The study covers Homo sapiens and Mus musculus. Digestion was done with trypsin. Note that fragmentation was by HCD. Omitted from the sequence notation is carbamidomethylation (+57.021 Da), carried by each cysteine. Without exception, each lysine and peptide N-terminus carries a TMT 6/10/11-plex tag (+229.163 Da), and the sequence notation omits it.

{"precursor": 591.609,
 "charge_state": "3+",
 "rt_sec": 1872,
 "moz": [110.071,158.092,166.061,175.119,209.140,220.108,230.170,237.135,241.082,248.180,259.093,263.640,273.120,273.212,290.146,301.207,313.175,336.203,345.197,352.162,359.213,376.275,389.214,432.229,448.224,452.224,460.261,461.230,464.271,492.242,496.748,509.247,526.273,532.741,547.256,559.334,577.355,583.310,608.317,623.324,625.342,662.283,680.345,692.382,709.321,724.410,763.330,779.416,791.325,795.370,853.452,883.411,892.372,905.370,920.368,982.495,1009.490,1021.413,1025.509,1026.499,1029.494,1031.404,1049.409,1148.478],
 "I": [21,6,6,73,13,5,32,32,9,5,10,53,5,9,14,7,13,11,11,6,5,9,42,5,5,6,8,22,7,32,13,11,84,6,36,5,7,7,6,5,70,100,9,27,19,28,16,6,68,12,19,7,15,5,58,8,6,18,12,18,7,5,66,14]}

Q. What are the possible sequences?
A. DSDDEEEVVHVDR [0.99]

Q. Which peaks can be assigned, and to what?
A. 662.283 b4+, 526.273 y4+, 175.119 y1+, 625.342 y5+, 791.325 b5+, 1049.409 b7+, 920.368 b6+, 263.640 y4++, 389.214 y3+, 547.256 b3+, 230.170 intact tag, 237.135 VH internal, 724.410 y6+, 110.071 Imm-H, 853.452 y7+, 1021.413 a7+, 763.330 a5+, 892.372 a6+, 1148.478 b8+, 290.146 y2+, 313.175 y5++, 209.140 VH-CO internal, 336.203 VVH internal, 509.247 y4-NH3+, 345.197 b1+, 259.093 EE internal, 241.082 EE-H2O internal, 982.495 y8+, 352.162 HVD internal, 608.317 y5-NH3+, 158.092 y1-NH3+, 432.229 b2+, 273.120 y2-NH3+, 1031.404 b7-H2O+
Probably co-isolated: AYLDSTER (2+, m/z 592.31): 464.271 b2+, 492.242 y4+, 577.355 b3+, 692.382 b4+, 779.416 b5+, 883.411 y7+